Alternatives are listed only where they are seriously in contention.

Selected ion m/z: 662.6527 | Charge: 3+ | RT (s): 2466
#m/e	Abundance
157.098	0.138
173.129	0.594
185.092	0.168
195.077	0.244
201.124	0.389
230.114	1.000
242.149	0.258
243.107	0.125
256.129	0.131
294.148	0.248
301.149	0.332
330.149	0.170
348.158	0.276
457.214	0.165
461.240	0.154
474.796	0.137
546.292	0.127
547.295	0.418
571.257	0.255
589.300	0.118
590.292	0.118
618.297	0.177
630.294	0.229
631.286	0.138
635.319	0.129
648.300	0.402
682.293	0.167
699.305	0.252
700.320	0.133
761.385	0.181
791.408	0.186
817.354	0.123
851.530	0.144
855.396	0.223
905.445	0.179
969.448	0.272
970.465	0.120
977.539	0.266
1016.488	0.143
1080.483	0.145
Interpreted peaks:
internal GV 157.10
internal PS 185.09
b2+ 230.11
internal LQ 242.15
internal QN 243.11
internal APS 256.13
y2+ 294.15
b3+ 301.15
internal PSY 348.16
y3+ 457.21
internal PSYL 461.24
y4+ 571.26
internal PSYLQ 589.30
b6-H2O+ 630.29
y5-CH4SO+ 635.32
b6+ 648.30
y5-NH3+ 682.29
y5+ 699.31
b7+ 761.39
y7-CH4SO+ 791.41
y7+ 855.40
y8-CH4SO+ 905.45
y8+ 969.45
y9-NH3+ 1080.48
Sequence: TQAPSYLQQNGVQNYM[Oxidation]K - firm, 99%
Mods: oxidation on M16
Chemical formula: C85H132N24O29S
Theoretical neutral mass: 1984.9313 Da
Intensity explained: 62%
Backbone bonds with an ion: 10 of 16
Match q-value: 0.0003
From protein: Cullin-5 (CUL5, Q93034)
Position in protein: 216-232
Taxon: Homo sapiens

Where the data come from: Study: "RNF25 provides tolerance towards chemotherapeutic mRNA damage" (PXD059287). Species of origin: Homo sapiens. The study asks how cells tolerate RNA damage caused by the chemotherapeutic nucleoside analogue azacytidine, and identifies RNF25 as a resistance factor and GCN1/GCN2 as mediators of the integrated stress response. Triple-SILAC-labelled HAP1 cells of different genotypes (control AAVS, RNF25, GCN1 or GCN2 knockout) were treated with cytidine or azacytidine for 4 hours. Labels were pooled, and ubiquitylome (diGly) and phosphoproteome enrichments were analysed. Experimental condition: strain: HAP1; material: cells; dose: 5 µM; time: 4 hours; extract: diGly (ubiquitin remnant) peptide enrichment. Digestion: trypsin. Instrument: Q Exactive Plus, HCD.